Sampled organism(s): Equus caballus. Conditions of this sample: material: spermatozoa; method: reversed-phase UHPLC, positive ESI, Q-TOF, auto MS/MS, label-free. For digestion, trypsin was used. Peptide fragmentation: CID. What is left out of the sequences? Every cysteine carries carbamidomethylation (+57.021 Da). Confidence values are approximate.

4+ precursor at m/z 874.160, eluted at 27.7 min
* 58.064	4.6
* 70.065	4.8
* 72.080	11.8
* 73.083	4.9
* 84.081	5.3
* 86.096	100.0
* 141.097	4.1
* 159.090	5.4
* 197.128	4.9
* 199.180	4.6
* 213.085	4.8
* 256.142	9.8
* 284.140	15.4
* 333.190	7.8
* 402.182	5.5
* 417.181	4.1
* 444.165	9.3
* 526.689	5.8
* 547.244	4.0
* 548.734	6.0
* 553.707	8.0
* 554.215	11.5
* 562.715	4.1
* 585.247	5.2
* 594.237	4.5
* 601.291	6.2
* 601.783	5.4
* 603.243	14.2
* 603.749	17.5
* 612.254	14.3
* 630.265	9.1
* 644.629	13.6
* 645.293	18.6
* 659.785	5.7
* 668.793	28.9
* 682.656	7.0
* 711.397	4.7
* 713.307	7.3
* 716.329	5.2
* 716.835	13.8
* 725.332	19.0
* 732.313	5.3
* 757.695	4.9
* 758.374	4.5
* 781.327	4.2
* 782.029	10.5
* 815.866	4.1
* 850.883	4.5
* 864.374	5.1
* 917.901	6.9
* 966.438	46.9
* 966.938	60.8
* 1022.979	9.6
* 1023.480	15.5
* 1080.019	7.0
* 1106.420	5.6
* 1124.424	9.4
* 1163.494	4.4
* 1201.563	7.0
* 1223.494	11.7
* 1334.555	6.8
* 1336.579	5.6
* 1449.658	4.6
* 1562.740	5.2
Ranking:
1) TYHTCTTDGSVLLIPWCSVTPDYDLHGAWK, 90%
Elemental formula: C157H229N39O48S2
Calculated monoisotopic mass: 3492.6119 Da
Share of listed intensity explained: 75%
Bonds covered: 10 of 29
Protein: Fibronectin type-II domain-containing protein (LOC100070087, A0A3Q2HNU3)
Position in protein: 99-128
Neutral mass: 3492.611 Da
Peak annotations: 86.10 -> immonium L/I, 966.94 -> y16++ isotope, 966.44 -> y16++, 668.79 -> b12++, 725.33 -> b13++, 603.75 -> b11-H2O++ isotope, 1023.48 -> y17++ isotope, 284.14 -> int PW, 612.25 -> b11++, 603.24 -> b11-H2O++, 644.63 -> y16+++, 72.08 -> immonium V, 1223.49 -> b11, 256.14 -> int PW-CO, 1022.98 -> y17++, 1124.42 -> b10, 444.17 -> int PWC, 630.27 -> int PWCSV, 553.71 -> b10-H2O++, 333.19 -> y2, 1201.56 -> y10, 917.90 -> y15++, 601.29 -> y10++, 659.79 -> b12-H2O++, 1336.58 -> b12, 1106.42 -> b10-H2O, 402.18 -> b3, 159.09 -> immonium W, 84.08 -> immonium K-NH3, 716.33 -> b13-H2O++, 1562.74 -> b14, 213.09 -> int PD, 70.07 -> immonium P, 711.40 -> y6, 1449.66 -> b13, 815.87 -> y14-H2O++, 562.72 -> b10++